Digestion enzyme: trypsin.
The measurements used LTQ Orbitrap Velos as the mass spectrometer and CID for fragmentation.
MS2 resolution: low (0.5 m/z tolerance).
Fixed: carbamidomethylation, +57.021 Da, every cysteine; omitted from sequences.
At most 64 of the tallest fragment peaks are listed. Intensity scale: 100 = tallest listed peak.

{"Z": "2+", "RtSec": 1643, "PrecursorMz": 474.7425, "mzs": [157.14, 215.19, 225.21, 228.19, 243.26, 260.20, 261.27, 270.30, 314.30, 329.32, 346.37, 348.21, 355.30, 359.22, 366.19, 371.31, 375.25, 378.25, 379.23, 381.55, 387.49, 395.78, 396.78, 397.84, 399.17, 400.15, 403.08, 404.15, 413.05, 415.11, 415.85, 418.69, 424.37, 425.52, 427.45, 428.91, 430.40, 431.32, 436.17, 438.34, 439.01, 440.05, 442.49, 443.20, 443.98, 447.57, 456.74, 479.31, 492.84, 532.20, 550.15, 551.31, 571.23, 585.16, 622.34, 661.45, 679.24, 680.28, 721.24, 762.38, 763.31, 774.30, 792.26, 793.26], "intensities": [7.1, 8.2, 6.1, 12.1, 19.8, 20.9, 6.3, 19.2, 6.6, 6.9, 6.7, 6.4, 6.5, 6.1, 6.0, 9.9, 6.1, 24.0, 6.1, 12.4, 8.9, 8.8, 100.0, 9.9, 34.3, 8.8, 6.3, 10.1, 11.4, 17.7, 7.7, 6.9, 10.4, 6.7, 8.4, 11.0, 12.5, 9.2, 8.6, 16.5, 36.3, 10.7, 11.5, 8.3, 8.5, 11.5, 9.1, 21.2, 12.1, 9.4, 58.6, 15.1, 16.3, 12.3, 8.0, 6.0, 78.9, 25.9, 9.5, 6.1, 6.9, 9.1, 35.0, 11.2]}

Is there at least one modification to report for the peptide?
None.

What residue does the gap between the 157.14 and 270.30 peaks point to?
The gap amounts to 113.16; the matching residue is leucine or isoleucine (L/I) at residue mass 113.08.

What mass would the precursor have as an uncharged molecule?
947.470 Da, which is the difference m/z − 1.00728 multiplied by 2.

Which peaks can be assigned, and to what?
157.14 [b2]; 270.30 [b3]; 378.25 [y3]; 379.23 [y3+i]; 396.78 [y7(2+)]; 399.17 [b4]; 400.15 [b4+i]; 479.31 [y4]; 532.20 [y5-H2O]; 550.15 [y5]; 551.31 [y5+i]; 571.23 [b6]; 679.24 [y6]; 680.28 [y6+i]; 774.30 [y7-H2O or a8]; 792.26 [y7]; 793.26 [y7+i]

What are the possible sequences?
GVIEATCAK
Conf.: 99%

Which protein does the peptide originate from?
N-carbamoyl-beta-alanine amidohydrolase/allantoine amidohydrolase 2 (hyuC, Q88FQ3), residues 313 to 321.

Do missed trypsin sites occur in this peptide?
None.